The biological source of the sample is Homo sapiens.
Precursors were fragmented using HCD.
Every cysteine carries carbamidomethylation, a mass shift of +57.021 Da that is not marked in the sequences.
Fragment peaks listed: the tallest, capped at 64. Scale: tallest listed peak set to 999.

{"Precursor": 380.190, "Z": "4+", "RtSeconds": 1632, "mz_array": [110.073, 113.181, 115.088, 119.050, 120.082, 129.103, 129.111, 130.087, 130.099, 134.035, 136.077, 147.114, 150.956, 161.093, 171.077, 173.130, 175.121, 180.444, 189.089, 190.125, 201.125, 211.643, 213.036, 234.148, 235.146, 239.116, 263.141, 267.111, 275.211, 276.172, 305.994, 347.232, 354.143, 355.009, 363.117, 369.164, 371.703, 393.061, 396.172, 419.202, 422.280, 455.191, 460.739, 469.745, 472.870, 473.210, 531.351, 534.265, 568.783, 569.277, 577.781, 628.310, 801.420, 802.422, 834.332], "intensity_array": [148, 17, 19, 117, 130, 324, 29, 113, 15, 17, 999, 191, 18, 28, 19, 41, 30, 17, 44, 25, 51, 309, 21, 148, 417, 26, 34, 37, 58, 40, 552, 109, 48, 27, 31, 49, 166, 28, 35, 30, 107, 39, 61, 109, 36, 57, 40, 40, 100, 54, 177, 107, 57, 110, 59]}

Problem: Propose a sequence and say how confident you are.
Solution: YVTSEHTYDFKK
Assignment confidence: 99%
Could also be: none

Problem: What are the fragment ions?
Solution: 110.073 H immonium, 120.082 F immonium, 129.103 y1-H2O, 130.087 y1-NH3, 136.077 Y immonium, 147.114 y1, 161.093 int. TS-CO, 171.077 int. TS-H2O, 173.130 int. VT-CO, 189.089 int. TS, 201.125 int. VT, 211.643 y3^2, 235.146 a2, 239.116 int. HT, 263.141 b2, 267.111 int. EH, 275.211 y2, 276.172 int. FK, 354.143 int. SEH, 419.202 y10^3, 422.280 y3, 455.191 int. TSEH, 460.739 y7-H2O^2, 469.745 y7^2, 534.265 y8^2, 577.781 y9^2, 628.310 y10^2, 801.420 y6

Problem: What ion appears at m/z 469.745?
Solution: The identity of the m/z 469.745 peak is y7^2: the last 7 residues (HTYDFKK), charge 2+.

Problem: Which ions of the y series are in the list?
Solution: y1, y2, y3, y6, y7, y8, y9 and y10.

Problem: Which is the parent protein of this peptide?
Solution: Ribonucleoside-diphosphate reductase large subunit (RRM1, P23921), residues 454 to 465.